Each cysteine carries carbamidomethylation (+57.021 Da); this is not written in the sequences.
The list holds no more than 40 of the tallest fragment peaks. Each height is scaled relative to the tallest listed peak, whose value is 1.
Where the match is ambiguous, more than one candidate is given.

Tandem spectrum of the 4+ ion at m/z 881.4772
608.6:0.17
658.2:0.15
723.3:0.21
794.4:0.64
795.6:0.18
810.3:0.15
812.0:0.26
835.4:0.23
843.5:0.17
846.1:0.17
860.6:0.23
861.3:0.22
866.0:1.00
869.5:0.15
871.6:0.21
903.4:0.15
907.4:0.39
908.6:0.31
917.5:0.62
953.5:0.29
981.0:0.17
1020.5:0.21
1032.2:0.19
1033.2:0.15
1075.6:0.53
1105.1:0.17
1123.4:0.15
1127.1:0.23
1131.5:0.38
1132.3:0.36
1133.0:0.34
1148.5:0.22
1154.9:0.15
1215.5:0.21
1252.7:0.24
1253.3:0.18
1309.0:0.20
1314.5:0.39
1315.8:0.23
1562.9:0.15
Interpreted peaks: 723.3 is y5, 794.4 is y6 +A, 907.4 is y7 +I, 1020.5 is y8 +L, 1148.5 is y10 +GA, 860.6 is y15²⁺, 981.0 is y17²⁺ +KL, 1105.1 is y19²⁺ +FT, 1154.9 is y20²⁺ +V, 1215.5 is b11, 608.6 is b11²⁺, 658.2 is b12²⁺ +V, 1562.9 is b14 +FT, 846.1 is b15²⁺ +K, 953.5 is b17²⁺ +LT, 1131.5 is b20²⁺ +PFI, 1252.7 is b23²⁺ +LGA, 835.4 is b23³⁺, 1309.0 is b24²⁺ +L, 795.6 is y6 iso1
Proposed peptides:
1. VFEGNRPTNSIVFTKLTPFILGALIAM[+15.9949]YEHK (confidence 0.90)
Modified residues: oxidation on M27
Chemical formula: C164H256N40O44S
Precursor error: +1.5 ppm
Explained intensity: 44%
Cleavages seen: 12 of 30
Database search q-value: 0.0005
From protein: Glucose-6-phosphate isomerase (Gpi, P06745)
Position in protein: 467-497
Protein's organism: Mus musculus
Neutral mass: 3521.880 Da
Stretches of unproven order: V1-I11, F13-T14, P18-I20, G22-A23, M27-K31

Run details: The sample under study is from Mus musculus. Recorded for this sample: run type: fraction series; material: bone marrow-derived macrophage conditioned medium; medium: serum-free medium; time: 24 hours culture; extract: SDS-PAGE gel slices, in-gel trypsin digest. Proteolysis was carried out with trypsin. The peptides were measured on LTQ Orbitrap. MS2 resolution: low (0.5 m/z tolerance).